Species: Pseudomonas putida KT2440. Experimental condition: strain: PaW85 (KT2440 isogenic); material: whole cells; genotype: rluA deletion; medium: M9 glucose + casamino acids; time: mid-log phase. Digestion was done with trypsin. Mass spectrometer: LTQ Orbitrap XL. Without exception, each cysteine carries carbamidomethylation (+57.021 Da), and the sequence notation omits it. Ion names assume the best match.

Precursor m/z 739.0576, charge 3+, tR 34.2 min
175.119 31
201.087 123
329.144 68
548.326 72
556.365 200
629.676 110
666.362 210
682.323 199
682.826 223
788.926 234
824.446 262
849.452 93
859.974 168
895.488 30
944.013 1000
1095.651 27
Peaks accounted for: 175.119 [y(1)+], 201.087 [b(2)+], 329.144 [b(3)+], 548.326 [y(9)++], 556.365 [y(4)+], 629.676 [y(18)+++], 788.926 [y(14)++], 824.446 [y(15)++], 859.974 [y(16)++], 895.488 [y(17)++], 944.013 [y(18)++], 1095.651 [y(9)+]
Call: AEQPAAATPPADQPAKDKPRR
Conf.: 0.90
PTMs: none | Formula: C94H155N31O31 | Theoretical neutral mass: 2214.1505 Da | Precursor error: +0.2 ppm | Bond coverage: 9 of 20 | From protein: ATP-dependent RNA helicase RhlB (rhlB, A5W8U0) | Protein positions: 46-66 | Protein's organism: Pseudomonas putida | Precursor neutral mass: 2214.151 Da